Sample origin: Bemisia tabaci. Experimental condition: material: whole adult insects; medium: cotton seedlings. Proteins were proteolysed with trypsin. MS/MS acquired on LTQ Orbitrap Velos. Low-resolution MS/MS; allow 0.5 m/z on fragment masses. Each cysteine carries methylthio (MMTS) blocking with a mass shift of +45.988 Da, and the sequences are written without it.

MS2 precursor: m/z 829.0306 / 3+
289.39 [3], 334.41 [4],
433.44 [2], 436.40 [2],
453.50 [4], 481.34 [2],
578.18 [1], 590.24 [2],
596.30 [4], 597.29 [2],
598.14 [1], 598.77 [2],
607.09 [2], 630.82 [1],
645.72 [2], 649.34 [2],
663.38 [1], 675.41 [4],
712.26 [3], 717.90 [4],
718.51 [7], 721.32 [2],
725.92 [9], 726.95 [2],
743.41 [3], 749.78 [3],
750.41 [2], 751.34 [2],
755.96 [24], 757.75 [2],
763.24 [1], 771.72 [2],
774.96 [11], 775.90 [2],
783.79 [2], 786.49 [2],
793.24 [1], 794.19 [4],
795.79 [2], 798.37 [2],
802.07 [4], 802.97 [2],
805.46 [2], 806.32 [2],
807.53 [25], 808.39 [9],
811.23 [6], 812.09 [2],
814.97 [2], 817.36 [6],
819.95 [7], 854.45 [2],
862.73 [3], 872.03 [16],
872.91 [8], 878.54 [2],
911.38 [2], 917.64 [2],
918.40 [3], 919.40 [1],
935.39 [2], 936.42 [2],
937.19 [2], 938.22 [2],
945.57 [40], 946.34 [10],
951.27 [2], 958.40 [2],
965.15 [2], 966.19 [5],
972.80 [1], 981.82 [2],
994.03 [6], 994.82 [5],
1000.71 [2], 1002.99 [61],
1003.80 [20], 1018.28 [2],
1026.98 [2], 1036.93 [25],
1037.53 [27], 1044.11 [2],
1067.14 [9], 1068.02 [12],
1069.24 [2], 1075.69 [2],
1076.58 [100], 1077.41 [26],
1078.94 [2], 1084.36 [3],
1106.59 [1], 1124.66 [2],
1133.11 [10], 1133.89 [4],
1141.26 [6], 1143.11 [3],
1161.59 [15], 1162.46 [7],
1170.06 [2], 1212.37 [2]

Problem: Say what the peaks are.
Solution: 1076.58 = y18^2, 1002.99 = y17^2, 945.57 = y16^2, 807.53 = y8 or y14^2, 755.96 = y19^3, 872.03 = y15^2, 774.96 = y20^3, 1133.11 = y19^2, 725.92 = y13^2, 596.30 = b5, 675.41 = y12^2, 743.41 = b6, 1084.36 = y10, 854.45 = b7-H2O, 649.34 = y6, 1170.06 = b20^2, 750.41 = y7, 597.29 = b5 13C

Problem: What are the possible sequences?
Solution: YGLFDFEYTHQCQGTSEASKK (99%)

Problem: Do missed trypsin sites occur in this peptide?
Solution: Yes; the enzyme missed 1, after K20.

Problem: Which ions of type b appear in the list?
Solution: b5, b6 and b20.

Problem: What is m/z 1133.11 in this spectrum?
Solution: That's y19^2 at m/z 1133.11, in other words the last 19 residues (LFDFEYTHQCQGTSEASKK), charge 2+.